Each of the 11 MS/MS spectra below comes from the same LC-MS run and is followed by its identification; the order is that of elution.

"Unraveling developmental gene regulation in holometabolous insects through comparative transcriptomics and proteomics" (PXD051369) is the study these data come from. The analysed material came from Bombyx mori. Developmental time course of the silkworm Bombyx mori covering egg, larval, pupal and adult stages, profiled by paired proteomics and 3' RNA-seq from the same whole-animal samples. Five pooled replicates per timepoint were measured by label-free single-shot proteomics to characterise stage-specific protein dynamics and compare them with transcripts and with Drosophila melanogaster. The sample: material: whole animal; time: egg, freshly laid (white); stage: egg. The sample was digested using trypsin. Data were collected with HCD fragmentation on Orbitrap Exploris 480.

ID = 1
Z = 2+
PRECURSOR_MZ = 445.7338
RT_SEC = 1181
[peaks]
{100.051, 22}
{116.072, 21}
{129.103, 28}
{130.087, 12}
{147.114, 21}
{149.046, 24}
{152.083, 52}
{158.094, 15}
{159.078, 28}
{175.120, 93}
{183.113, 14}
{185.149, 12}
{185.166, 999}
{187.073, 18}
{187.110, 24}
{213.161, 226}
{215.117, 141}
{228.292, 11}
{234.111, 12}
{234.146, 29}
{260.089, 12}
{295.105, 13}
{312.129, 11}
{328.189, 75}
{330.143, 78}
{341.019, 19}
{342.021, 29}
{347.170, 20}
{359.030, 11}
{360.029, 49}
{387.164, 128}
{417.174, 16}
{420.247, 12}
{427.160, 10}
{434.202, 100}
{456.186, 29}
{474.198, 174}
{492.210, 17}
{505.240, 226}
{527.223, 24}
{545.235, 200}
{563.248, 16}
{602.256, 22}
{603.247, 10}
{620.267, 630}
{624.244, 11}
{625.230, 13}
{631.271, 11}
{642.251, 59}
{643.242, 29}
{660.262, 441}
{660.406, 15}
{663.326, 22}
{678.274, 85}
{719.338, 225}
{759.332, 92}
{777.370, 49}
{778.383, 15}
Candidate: INDQSVSK [0.90]
Organism: Bombyx mori | Order not fixed by the main ion series: D3-Q4, S5-V6
Fragment matches:
- 129.103: y1-18
- 130.087: y1-17
- 147.114: y1
- 234.146: y2
- 420.247: y4
- 663.326: y6
- 777.370: y7

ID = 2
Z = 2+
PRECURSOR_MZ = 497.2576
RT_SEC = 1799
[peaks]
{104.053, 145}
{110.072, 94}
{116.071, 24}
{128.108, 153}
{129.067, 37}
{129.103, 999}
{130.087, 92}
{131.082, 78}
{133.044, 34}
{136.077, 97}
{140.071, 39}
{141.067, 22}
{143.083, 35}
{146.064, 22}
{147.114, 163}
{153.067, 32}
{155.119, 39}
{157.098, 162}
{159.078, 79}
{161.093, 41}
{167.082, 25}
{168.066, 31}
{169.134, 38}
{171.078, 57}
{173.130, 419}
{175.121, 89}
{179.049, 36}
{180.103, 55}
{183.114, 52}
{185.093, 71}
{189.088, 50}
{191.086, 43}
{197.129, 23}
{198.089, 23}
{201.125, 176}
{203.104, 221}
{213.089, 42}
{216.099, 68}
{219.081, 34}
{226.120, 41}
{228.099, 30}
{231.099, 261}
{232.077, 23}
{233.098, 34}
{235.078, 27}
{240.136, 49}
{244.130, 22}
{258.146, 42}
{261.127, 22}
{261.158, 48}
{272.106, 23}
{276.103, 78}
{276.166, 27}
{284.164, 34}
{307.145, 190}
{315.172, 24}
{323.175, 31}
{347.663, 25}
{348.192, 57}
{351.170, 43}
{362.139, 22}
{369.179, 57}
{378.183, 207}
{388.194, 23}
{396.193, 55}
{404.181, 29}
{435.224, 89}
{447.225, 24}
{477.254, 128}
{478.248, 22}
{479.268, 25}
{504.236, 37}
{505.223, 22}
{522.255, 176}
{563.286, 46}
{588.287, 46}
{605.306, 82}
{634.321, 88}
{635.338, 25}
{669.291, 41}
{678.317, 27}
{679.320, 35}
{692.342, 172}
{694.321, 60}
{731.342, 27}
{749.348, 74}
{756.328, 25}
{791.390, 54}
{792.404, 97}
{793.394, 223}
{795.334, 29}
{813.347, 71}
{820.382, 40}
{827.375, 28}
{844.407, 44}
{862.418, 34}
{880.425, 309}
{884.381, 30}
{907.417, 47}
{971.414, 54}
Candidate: ISTSQVAC[Carbamidomethyl]K [0.99]
Organism: Bombyx mori | Order not fixed by the main ion series: none
Fragment matches:
- 129.103: y1-18
- 130.087: y1-17
- 133.044: immonium C(cam)
- 147.114: y1
- 173.130: a2
- 183.114: b2-18
- 201.125: b2
- 284.164: b3-18
- 307.145: y2
- 378.183: y3
- 388.194: y7-18^2+
- 404.181: internal-STSQ
- 477.254: y4
- 588.287: y5-17
- 605.306: y5
- 692.342: y6
- 793.394: y7
- 862.418: y8-18
- 880.425: y8

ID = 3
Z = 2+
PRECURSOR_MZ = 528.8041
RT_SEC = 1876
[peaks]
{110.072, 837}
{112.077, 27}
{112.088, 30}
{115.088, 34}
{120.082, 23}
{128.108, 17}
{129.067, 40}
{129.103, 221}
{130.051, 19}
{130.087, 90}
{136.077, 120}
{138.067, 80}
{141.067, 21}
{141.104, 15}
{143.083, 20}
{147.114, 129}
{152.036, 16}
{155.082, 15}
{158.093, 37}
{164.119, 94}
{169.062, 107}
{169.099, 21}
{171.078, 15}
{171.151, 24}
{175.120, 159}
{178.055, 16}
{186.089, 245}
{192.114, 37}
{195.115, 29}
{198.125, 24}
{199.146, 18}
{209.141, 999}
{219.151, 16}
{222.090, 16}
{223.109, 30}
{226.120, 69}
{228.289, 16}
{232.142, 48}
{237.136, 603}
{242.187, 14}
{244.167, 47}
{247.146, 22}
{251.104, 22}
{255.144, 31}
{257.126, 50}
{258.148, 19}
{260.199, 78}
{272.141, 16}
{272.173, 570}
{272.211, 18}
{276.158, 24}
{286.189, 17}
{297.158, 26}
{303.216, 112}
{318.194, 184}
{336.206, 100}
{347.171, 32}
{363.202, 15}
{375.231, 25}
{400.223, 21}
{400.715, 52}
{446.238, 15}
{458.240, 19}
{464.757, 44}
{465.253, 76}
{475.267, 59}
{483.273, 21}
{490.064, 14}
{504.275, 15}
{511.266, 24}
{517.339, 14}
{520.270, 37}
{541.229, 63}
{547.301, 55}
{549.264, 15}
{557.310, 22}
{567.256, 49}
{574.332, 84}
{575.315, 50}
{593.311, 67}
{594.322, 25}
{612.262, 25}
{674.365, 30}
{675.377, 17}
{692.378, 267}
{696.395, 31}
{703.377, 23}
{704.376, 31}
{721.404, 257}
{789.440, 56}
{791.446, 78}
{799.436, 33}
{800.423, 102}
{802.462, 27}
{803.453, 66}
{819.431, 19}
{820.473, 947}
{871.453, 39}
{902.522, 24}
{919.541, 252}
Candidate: HVVFVGDRK [0.99]
Order not fixed by the main ion series: G6-D7
Fragment matches:
- 110.072: immonium H
- 112.088: immonium R-17
- 120.082: immonium F
- 129.103: y1-18
- 130.087: y1-17
- 147.114: y1
- 171.151: internal-VV-28
- 199.146: internal-VV
- 209.141: a2
- 219.151: internal-VF-28
- 237.136: b2
- 247.146: internal-VF
- 286.189: y2-17
- 303.216: y2
- 318.194: b3-18
- 336.206: b3
- 458.240: y4-17
- 475.267: y4
- 483.273: b4
- 557.310: y5-17
- 574.332: y5
- 704.376: y6-17
- 721.404: y6
- 802.462: y7-18
- 803.453: y7-17
- 820.473: y7
- 902.522: y8-17
- 919.541: y8

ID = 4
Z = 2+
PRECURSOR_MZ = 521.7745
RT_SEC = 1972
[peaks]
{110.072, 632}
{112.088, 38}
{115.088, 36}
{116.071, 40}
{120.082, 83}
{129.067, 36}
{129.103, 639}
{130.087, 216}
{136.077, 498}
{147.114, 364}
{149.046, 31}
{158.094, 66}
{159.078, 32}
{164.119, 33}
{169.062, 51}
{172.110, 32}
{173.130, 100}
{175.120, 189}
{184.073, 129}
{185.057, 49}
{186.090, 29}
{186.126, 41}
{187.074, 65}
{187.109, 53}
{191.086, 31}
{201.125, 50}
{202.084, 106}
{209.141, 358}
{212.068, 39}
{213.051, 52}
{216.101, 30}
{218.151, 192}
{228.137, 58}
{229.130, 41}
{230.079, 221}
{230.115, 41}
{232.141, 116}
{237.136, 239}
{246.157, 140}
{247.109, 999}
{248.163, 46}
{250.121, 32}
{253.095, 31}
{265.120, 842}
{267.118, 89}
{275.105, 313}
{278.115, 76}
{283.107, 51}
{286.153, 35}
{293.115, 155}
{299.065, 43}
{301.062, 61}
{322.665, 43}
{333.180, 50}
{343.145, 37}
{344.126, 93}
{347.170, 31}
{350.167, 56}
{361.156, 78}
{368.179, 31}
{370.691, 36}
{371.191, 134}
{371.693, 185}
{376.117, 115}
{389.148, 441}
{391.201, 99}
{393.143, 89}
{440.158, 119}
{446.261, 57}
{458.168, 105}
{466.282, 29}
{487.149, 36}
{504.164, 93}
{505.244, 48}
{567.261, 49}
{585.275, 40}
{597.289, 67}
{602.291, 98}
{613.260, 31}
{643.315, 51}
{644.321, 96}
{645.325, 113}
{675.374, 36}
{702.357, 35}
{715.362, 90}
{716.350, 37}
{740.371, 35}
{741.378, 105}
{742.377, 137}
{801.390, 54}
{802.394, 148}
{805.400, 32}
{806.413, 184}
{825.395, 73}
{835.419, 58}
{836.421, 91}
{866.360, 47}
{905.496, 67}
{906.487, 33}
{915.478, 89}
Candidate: HVMTQIDAK [0.99]
Order not fixed by the main ion series: H1-V2, T4-Q5
Fragment matches:
- 110.072: immonium H
- 129.103: y1-18
- 130.087: y1-17
- 147.114: y1
- 201.125: y2-17
- 209.141: a2
- 218.151: y2
- 237.136: b2
- 333.180: y3
- 343.145: internal-MTQ-18
- 350.167: b3-18
- 361.156: internal-MTQ
- 368.179: b3
- 446.261: y4
- 597.289: b5
- 675.374: y6
- 806.413: y7
- 825.395: b7

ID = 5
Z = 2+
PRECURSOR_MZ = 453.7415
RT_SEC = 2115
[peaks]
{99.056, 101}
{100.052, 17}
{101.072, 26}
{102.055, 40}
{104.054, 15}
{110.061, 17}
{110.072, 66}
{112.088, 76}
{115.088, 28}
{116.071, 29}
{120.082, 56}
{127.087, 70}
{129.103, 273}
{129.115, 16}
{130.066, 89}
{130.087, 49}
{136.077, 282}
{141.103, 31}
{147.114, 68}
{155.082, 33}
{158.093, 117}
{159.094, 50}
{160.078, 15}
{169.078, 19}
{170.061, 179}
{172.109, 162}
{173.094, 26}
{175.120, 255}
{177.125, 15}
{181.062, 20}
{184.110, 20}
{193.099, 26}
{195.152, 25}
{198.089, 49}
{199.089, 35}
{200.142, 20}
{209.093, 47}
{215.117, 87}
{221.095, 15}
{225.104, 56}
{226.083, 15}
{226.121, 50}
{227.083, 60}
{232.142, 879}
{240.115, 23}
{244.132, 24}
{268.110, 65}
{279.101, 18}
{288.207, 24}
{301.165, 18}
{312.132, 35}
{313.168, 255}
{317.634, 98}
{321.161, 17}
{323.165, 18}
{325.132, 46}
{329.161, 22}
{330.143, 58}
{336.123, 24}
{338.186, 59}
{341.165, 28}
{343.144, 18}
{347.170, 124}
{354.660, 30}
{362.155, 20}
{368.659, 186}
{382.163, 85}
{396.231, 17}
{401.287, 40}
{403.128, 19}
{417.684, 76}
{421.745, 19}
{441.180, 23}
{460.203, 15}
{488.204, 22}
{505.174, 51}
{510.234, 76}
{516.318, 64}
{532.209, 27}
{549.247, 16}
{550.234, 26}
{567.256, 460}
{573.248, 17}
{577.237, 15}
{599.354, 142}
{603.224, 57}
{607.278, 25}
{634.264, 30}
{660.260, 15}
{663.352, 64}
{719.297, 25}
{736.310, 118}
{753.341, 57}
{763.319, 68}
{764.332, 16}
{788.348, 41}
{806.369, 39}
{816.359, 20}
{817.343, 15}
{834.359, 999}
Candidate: DKM[Oxidation]DLLR [0.90]
Order not fixed by the main ion series: none
Fragment matches:
- 104.054: immonium M
- 112.088: immonium R-17
- 129.115: immonium R
- 158.093: y1-17
- 175.120: y1
- 226.121: b2-18
- 244.132: b2
- 288.207: y2
- 396.231: y6^2+
- 401.287: y3
- 421.745: precursor-64^2+
- 516.318: y4
- 599.354: y5-64
- 663.352: y5

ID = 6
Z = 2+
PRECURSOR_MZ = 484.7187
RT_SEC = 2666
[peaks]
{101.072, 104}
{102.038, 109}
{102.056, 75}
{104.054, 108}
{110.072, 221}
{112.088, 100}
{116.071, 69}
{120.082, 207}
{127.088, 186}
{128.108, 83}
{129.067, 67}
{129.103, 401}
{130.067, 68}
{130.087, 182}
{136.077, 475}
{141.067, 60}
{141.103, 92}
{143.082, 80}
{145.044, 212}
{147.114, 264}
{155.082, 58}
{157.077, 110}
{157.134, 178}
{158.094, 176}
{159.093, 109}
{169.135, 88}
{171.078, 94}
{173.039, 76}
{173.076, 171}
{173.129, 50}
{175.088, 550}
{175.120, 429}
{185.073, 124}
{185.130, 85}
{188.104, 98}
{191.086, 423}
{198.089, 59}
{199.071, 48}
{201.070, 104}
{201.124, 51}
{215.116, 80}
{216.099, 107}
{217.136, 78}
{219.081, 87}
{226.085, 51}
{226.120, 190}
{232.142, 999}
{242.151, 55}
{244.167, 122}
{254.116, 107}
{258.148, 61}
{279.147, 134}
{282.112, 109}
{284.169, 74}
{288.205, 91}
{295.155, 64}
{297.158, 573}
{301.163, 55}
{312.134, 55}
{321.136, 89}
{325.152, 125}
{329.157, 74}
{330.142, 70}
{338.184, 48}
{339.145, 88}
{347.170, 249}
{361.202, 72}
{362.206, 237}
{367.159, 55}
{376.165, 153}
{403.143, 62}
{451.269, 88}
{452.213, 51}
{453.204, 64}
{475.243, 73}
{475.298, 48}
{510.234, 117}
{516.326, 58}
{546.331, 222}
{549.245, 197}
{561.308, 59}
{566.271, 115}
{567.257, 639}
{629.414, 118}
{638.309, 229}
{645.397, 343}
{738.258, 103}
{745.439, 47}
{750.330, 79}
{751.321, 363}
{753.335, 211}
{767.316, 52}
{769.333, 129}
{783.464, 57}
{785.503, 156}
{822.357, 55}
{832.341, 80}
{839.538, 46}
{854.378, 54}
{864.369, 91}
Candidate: NTDYNWR [0.90]
Organism: Bombyx mori | Order not fixed by the main ion series: none
Fragment matches:
- 112.088: immonium R-17
- 136.077: immonium Y
- 158.094: y1-17
- 159.093: immonium W
- 175.120: y1
- 188.104: a2
- 198.089: b2-18
- 199.071: b2-17
- 216.099: b2
- 361.202: y2
- 475.243: y3
- 638.309: y4
- 753.335: y5
- 854.378: y6

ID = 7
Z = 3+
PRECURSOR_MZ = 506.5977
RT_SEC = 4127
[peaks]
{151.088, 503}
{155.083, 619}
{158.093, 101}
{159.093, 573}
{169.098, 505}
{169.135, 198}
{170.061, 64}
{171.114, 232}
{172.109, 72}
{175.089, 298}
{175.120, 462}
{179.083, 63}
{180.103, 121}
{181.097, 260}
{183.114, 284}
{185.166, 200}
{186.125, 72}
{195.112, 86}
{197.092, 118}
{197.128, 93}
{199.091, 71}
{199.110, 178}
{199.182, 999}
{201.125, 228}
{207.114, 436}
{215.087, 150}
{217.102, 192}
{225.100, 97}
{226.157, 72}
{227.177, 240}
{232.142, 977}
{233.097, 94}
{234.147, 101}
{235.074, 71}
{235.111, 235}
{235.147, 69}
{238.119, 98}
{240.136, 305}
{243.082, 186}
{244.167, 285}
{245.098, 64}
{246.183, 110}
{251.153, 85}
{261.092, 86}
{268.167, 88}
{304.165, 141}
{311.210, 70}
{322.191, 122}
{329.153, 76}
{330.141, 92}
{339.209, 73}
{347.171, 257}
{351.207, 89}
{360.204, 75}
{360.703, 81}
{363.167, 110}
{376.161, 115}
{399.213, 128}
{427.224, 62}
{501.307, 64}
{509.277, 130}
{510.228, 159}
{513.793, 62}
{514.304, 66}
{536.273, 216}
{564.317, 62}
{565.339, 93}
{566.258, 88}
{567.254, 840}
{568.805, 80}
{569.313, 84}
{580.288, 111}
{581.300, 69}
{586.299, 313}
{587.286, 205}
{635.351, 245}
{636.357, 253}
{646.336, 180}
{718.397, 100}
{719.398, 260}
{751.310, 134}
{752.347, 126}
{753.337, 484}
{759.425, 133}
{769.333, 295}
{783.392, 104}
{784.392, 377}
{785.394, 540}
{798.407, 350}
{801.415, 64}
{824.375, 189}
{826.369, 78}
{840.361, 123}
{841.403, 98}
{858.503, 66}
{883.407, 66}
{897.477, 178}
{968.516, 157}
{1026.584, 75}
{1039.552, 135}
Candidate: YAFPAAVYVHSHR [0.90]
Order not fixed by the main ion series: Y1-A2, Y8-V9, S11-H12
Fragment matches:
- 158.093: y1-17
- 175.120: y1
- 207.114: a2
- 217.102: b2-18
- 235.111: b2
- 399.213: y3
- 536.273: y4
- 568.805: y10^2+
- 798.407: y6
- 897.477: y7
- 968.516: y8
- 1039.552: y9

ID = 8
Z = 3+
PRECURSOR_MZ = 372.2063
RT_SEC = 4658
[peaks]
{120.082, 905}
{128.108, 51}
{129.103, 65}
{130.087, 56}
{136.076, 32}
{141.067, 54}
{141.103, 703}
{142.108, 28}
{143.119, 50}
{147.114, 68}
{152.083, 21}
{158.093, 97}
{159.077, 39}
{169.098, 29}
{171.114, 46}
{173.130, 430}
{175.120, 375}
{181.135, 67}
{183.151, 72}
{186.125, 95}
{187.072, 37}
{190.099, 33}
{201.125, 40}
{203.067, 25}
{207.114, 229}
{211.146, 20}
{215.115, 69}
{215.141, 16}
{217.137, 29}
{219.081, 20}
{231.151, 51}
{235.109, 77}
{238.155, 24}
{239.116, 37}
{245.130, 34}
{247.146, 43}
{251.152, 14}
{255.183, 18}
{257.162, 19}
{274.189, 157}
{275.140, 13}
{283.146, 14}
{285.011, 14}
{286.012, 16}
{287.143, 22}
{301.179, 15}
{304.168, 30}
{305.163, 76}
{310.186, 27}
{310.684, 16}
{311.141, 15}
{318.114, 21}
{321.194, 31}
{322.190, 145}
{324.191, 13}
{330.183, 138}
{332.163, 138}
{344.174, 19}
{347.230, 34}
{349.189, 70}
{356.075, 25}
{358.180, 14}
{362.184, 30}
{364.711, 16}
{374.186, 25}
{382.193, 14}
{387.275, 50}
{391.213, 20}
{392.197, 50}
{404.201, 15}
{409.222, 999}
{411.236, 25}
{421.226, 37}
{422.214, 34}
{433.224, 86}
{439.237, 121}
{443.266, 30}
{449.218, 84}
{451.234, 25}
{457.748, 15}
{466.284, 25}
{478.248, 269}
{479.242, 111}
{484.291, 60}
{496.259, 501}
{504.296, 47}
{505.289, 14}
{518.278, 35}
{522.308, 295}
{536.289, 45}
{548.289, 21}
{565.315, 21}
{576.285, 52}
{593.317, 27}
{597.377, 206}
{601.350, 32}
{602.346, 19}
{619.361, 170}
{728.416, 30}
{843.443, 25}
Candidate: SIADMLHTVK [0.90]
Organism: Bombyx mori | Order not fixed by the main ion series: S1-I2, T8-V9
Fragment matches:
- 129.103: y1-18
- 130.087: y1-17
- 147.114: y1
- 173.130: a2
- 201.125: b2
- 347.230: y3
- 364.711: y6^2+
- 457.748: y8^2+
- 466.284: y4-18
- 484.291: y4
- 505.289: y9-18^2+
- 597.377: y5
- 728.416: y6
- 843.443: y7

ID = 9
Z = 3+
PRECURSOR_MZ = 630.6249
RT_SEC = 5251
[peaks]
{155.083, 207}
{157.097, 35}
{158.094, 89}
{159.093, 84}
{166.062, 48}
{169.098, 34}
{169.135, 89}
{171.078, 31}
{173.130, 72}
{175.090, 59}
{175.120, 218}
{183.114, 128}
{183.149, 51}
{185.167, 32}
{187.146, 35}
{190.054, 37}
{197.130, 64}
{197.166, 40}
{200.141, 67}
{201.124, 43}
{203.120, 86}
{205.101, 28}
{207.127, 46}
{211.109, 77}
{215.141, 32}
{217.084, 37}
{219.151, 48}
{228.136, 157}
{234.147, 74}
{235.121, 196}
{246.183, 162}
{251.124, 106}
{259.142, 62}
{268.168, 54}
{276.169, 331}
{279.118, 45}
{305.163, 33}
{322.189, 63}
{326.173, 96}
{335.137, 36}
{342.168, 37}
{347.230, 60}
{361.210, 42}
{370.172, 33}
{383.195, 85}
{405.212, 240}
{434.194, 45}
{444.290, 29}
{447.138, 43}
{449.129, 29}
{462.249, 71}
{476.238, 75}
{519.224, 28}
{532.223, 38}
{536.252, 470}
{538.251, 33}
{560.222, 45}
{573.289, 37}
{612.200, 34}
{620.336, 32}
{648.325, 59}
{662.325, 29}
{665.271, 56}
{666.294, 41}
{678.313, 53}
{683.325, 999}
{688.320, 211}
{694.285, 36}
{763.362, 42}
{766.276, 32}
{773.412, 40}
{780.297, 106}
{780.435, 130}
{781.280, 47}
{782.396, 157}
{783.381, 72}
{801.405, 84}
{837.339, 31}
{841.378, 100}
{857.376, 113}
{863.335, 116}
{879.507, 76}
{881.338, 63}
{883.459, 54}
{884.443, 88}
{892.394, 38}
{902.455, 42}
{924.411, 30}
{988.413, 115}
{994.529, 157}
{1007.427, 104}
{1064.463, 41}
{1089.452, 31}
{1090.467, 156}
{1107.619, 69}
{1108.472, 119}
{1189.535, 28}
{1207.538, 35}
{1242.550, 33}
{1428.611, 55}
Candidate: LNPHWDEDTVFMETR [0.99]
Organism: Bombyx mori | Order not fixed by the main ion series: L1-N2, P3-H4
Fragment matches:
- 158.094: y1-17
- 159.093: immonium W
- 173.130: internal-TV-28
- 175.120: y1
- 183.114: internal-TV-18
- 200.141: a2
- 201.124: internal-TV
- 207.127: internal-PH-28
- 211.109: b2-17
- 217.084: internal-DT
- 228.136: b2
- 235.121: internal-PH
- 251.124: internal-FM-28
- 259.142: y2-17
- 276.169: y2
- 279.118: internal-FM
- 342.168: y5^2+
- 405.212: y3
- 462.249: b4
- 519.224: y4-17
- 536.252: y4
- 620.336: a5
- 648.325: b5
- 665.271: internal-PHWDE
- 666.294: y5-17
- 683.325: y5
- 763.362: b6
- 780.297: internal-PHWDED
- 782.396: y6
- 892.394: b7
- 1007.427: b8
- 1090.467: b9-18
- 1108.472: b9
- 1189.535: b10-18
- 1207.538: b10
- 1242.550: y10
- 1428.611: y11

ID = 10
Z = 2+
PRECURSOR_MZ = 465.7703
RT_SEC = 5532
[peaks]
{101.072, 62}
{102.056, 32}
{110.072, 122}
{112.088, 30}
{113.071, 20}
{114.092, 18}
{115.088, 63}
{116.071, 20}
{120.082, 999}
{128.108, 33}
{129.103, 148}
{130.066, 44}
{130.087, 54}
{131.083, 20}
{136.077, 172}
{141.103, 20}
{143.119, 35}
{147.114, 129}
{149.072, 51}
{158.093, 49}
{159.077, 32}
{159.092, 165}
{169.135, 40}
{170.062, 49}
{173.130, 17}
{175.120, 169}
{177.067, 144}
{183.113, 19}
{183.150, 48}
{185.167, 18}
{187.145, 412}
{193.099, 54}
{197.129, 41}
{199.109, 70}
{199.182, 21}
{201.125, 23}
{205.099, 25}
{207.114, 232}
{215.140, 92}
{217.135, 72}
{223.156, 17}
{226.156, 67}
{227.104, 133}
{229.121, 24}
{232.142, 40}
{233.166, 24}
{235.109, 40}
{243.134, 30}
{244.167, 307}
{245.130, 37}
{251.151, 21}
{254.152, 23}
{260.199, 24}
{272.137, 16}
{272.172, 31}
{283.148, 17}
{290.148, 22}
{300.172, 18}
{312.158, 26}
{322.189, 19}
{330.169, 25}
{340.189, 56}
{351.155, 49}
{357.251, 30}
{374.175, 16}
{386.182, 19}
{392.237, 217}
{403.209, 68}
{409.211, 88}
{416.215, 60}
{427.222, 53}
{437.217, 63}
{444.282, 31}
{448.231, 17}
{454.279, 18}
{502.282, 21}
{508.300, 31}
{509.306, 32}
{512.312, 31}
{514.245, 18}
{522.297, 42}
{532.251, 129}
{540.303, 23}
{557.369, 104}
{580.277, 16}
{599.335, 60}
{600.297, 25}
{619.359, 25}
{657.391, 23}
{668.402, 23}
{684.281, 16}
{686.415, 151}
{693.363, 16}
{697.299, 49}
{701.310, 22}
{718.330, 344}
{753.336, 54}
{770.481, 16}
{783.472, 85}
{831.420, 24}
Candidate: FPELSLPK [0.99]
Order not fixed by the main ion series: none
Fragment matches:
- 102.056: immonium E
- 120.082: immonium F
- 129.103: y1-18
- 130.087: y1-17
- 147.114: y1
- 217.135: a2
- 226.156: y2-18
- 244.167: y2
- 245.130: b2
- 312.158: internal-ELS-18
- 330.169: internal-ELS
- 340.189: internal-PEL
- 357.251: y3
- 374.175: b3
- 392.237: y7^2+
- 427.222: internal-PELS
- 444.282: y4
- 540.303: internal-PELSL
- 557.369: y5
- 668.402: y6-18
- 686.415: y6
- 783.472: y7

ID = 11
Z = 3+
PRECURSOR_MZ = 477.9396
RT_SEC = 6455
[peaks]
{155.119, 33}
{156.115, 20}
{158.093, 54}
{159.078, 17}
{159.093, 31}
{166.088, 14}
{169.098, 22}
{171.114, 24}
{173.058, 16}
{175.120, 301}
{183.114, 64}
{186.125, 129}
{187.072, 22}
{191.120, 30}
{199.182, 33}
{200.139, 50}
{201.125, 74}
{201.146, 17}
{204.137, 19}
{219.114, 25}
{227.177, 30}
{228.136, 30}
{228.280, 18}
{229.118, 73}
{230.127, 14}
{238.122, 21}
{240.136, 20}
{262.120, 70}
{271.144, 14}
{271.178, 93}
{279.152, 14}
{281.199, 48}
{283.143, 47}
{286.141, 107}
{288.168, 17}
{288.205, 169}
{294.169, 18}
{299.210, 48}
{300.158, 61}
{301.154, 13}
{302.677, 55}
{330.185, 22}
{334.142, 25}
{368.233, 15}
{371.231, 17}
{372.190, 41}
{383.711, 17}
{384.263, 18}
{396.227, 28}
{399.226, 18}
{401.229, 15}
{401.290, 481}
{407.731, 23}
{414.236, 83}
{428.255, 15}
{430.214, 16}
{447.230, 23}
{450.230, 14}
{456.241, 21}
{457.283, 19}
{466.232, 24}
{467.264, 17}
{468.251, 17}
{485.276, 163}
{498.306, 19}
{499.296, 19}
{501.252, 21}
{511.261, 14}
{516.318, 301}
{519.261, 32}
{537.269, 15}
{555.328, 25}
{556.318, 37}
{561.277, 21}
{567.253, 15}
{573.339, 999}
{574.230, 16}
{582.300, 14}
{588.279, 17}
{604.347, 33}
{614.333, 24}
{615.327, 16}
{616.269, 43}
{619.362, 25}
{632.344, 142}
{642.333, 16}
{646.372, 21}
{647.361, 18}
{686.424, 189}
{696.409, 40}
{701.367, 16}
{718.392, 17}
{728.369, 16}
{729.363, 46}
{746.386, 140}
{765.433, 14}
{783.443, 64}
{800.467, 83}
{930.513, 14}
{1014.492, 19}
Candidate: GKIDAFNLGDLLR [0.99]
Order not fixed by the main ion series: G1-K2
Fragment matches:
- 158.093: y1-17
- 159.078: internal-DA-28
- 169.098: b2-17
- 171.114: internal-LG
- 173.058: internal-GD
- 175.120: y1
- 186.125: b2
- 187.072: internal-DA
- 191.120: internal-AF-28
- 199.182: internal-LL-28
- 200.139: internal-NL-28
- 201.125: internal-ID-28
- 201.146: y3^2+
- 219.114: internal-AF
- 227.177: internal-LL
- 228.136: internal-NL
- 229.118: internal-ID
- 262.120: internal-FN
- 271.178: y2-17
- 281.199: b3-18
- 286.141: internal-LGD
- 288.205: y2
- 299.210: b3
- 300.158: internal-IDA
- 334.142: internal-DAF
- 384.263: y3-17
- 396.227: b4-18
- 399.226: internal-LGDL
- 401.290: y3
- 414.236: b4
- 428.255: internal-KIDA
- 447.230: internal-IDAF
- 457.283: a5
- 467.264: b5-18
- 468.251: b5-17
- 485.276: b5
- 498.306: y4-18
- 499.296: y4-17
- 516.318: y4
- 555.328: y5-18
- 556.318: y5-17
- 573.339: y5
- 604.347: a6
- 614.333: b6-18
- 632.344: b6
- 686.424: y6
- 718.392: a7
- 729.363: b7-17
- 746.386: b7
- 783.443: y7-17
- 800.467: y7
- 930.513: y8-17
- 1014.492: b10-17